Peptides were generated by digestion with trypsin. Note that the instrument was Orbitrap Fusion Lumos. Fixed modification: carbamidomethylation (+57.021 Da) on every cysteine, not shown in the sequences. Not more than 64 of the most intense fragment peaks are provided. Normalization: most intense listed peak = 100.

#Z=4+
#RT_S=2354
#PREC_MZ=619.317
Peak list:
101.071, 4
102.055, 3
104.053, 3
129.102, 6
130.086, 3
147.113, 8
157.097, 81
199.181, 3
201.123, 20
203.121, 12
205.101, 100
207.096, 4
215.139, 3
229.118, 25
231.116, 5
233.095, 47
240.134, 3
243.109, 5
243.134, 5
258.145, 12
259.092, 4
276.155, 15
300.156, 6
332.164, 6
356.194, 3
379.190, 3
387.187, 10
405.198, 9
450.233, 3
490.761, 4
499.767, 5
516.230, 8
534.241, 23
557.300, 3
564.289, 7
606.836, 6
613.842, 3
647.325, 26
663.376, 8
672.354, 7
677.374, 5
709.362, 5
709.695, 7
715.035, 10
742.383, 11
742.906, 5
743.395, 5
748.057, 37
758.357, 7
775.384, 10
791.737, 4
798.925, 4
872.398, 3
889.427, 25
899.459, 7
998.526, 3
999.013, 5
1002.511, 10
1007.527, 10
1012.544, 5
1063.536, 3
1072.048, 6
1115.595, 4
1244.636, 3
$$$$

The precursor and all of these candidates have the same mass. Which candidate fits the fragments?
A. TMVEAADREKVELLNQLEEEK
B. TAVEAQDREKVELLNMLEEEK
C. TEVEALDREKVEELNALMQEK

Candidate A.

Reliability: firm
Assignments: 101.071: Imm-Q | 102.055: Imm-E | 104.053: Imm-M | 129.102: y1-H2O | 130.086: y1-NH3 | 147.113: y1 | 201.123: internal VE-CO | 203.121: internal MV-CO | 205.101: a2 | 215.139: internal EL-CO | 229.118: internal VE | 231.116: internal MV | 233.095: b2 | 243.109: internal NQ | 243.134: internal EL | 258.145: y2-H2O | 259.092: internal EE | 276.155: y2 | 300.156: internal VEA | 332.164: b3 | 356.194: internal LNQ | 379.190: y6-H2O²⁺ | 387.187: y3-H2O | 405.198: y3 | 516.230: y4-H2O | 534.241: y4 | 647.325: y5 | 672.354: y11²⁺ | 715.035: y18³⁺ | 748.057: y19³⁺ | 758.357: y6-NH3 | 775.384: y6 | 791.737: y20³⁺ | 872.398: y7-NH3 | 889.427: y7 | 998.526: y17-H2O²⁺ | 999.013: y17-NH3²⁺ | 1002.511: y8 | 1007.527: y17²⁺ | 1063.536: y18-NH3²⁺ | 1072.048: y18²⁺ | 1115.595: y9 | 1244.636: y10